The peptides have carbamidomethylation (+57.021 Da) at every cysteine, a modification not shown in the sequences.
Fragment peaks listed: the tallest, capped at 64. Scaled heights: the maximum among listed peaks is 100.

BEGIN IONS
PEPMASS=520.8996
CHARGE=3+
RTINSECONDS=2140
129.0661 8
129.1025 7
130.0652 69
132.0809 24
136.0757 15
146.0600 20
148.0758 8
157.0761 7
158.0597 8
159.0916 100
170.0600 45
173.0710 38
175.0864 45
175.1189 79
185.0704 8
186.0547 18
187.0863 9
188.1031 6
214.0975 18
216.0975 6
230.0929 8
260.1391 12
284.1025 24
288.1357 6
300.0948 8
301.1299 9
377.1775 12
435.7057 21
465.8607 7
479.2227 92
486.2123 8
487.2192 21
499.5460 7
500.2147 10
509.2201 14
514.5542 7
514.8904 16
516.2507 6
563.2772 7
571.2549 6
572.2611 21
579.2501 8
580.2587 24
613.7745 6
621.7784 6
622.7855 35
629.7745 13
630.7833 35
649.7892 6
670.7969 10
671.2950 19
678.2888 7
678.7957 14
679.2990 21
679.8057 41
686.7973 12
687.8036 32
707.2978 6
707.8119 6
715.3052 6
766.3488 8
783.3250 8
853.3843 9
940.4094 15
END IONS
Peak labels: y1 +R at 175.12 | y3 +SD at 377.18 | y7(2+) at 435.71 | y8(2+) +S at 479.22 | y9(2+) +W[Oxidation] at 580.26 | y10(2+) +T at 630.78 | y11(2+) +N at 687.80 | b2 +WN at 301.13 | y4-17 at 516.25 | y6-17 at 766.35 | y7-17 at 853.38 | y8-17 at 940.41 | y9-18(2+) at 571.25 | y10-18(2+) at 621.78 | y11-18(2+) at 678.80 | b2-17 at 284.10 | precursor-18(3+) at 514.89 | internal NT-28 at 188.10 | internal NT at 216.10 | Imm-Y at 136.08 | Imm-W at 159.09 | y11-18(2+)+i at 679.30
Candidate: WNTW[Oxidation]SSSYRSDR
Probability: 0.75
Other candidates: anything else [0.25]
Observed mass: 1559.677 Da

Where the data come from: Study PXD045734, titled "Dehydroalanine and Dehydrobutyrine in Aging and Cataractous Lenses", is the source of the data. Species sampled: Homo sapiens. enzyme=trypsin. MS instrument: Q Exactive | fragmentation: HCD.